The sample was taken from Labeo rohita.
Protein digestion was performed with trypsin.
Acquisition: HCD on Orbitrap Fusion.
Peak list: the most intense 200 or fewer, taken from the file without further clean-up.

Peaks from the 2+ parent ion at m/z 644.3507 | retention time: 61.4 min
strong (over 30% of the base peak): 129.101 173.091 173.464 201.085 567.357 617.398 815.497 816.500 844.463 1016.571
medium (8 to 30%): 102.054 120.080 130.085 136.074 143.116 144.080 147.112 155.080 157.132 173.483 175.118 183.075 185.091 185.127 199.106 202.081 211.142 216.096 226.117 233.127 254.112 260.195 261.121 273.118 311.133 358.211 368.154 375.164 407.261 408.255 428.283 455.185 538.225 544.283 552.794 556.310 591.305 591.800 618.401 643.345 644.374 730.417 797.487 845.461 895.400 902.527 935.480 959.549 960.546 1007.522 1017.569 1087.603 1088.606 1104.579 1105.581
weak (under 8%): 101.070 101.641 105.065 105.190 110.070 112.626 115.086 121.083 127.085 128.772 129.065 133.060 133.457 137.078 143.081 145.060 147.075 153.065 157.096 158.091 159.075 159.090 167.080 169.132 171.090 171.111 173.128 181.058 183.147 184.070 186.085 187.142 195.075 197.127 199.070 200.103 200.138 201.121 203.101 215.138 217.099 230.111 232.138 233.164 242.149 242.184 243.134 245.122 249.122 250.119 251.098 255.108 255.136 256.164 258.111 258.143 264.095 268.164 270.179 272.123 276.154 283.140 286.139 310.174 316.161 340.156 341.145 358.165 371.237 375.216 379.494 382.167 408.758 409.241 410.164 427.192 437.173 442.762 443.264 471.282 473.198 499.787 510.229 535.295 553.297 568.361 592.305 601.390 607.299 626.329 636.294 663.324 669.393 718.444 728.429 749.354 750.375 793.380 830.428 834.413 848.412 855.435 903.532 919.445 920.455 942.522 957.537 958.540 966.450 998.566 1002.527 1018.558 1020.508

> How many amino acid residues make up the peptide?
13 residues in total.

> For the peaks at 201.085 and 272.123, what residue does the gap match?
The gap comes to 71.038. The residue that fits is alanine (A), residue mass 71.037.

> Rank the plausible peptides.
EAAGGSPTPLFLK [0.99]

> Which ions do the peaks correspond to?
101.070 [int(AG-CO)] | 102.054 [a1] | 115.086 [int(AA-CO)] | 120.080 [imm. F] | 121.083 [imm. F iso1] | 129.065 [int(AG)] | 129.101 [y1-H2O] | 130.085 [y1-NH3] | 143.081 [int(AA)] | 145.060 [int(GS)] | 147.112 [y1] | 157.096 [int(SP-CO)] | 167.080 [int(SP-H2O)] | 171.111 [int(PT-CO)] | 173.091 [a2] | 183.075 [b2-H2O] | 183.147 [int(PL-CO)] | 184.070 [int(GGS-H2O)] | 185.091 [int(SP)] | 186.085 [int(AGG)] | 199.106 [int(PT)] | 200.103 [int(AAG)] | 201.085 [b2] | 202.081 [int(GGS)] | 211.142 [int(PL)] | 242.184 [y2-H2O] | 254.112 [b3-H2O] | 260.195 [y2] | 272.123 [b3] | 273.118 [int(AGGS)] | 286.139 [int(SPT)] | 311.133 [b4-H2O] | 358.211 [int(PLF)] | 368.154 [b5-H2O] | 407.261 [y3] | 408.255 [y7^2] | 408.758 [y7^2 iso1] | 409.241 [int(PTPL)] | 442.762 [y8-H2O^2] | 443.264 [y8-H2O^2 iso1] | 455.185 [b6-H2O] | 473.198 [b6] | 499.787 [y10-H2O^2] | 556.310 [int(PTPLF)] | 617.398 [y5] | 618.401 [y5 iso1] | 669.393 [int(PTPLFL)] | 718.444 [y6] | 797.487 [y7-H2O] | 815.497 [y7] | 816.500 [y7 iso1] | 902.527 [y8] | 903.532 [y8 iso1] | 942.522 [y9-NH3] | 959.549 [y9] | 960.546 [y9 iso1] | 998.566 [y10-H2O] | 1016.571 [y10] | 1017.569 [y10 iso1] | 1087.603 [y11] | 1088.606 [y11 iso1]
Probable co-eluting peptide: AIPYNYPVPVR, charge 2, m/z 644.86; its peaks: 175.118 [y1] | 185.127 [b2] | 371.237 [y3] | 567.357 [y5] | 730.417 [y6] | 844.463 [y7] | 1007.522 [y8] | 1104.579 [y9]